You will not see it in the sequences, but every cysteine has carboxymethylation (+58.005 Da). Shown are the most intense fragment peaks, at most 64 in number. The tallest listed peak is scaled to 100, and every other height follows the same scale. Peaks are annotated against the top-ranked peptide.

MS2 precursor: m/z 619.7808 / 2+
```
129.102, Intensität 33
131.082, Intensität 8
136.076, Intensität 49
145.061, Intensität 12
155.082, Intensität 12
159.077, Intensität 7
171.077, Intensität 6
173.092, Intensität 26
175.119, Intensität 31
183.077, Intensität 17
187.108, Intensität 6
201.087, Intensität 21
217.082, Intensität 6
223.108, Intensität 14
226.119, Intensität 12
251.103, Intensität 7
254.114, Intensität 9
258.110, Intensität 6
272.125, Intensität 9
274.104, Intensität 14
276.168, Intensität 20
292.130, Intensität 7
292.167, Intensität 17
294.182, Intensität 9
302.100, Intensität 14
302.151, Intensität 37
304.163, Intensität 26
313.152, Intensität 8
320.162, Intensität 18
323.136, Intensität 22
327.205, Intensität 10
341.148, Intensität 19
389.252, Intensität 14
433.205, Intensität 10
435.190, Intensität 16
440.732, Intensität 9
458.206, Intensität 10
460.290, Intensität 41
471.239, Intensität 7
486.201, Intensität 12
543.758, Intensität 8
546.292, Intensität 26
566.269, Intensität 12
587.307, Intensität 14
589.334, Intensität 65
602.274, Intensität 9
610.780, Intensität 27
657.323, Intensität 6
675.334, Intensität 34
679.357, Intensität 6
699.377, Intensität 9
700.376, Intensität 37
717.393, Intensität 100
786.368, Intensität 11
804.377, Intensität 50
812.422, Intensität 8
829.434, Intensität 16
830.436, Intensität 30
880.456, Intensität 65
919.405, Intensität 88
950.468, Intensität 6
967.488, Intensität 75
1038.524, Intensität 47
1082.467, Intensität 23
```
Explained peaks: 175.119 y1 | 304.163 y2 | 433.205 y3 | 546.292 y4 | 675.334 y5 | 804.377 y6 | 919.405 y7 | 1082.467 y8 | 320.162 b2 | 435.190 b3 | 657.323 y5-H2O | 786.368 y6-H2O | 302.151 b2-H2O | 274.104 b4-NH3++ | 129.102 a1 | 292.167 a2 | 610.780 precursor-H2O++ | 136.076 imm. Y
Candidate peptides:
1. K(fo)YDEELEER	70%
2. (fo)-KYDEELEER	20%

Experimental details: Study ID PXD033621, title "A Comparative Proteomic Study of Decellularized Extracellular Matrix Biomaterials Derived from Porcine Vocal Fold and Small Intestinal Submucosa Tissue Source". The material is from Sus scrofa. Conditions of this sample: material: vocal fold; treatment: decellularized. Protease: trypsin. Measured on Orbitrap Fusion.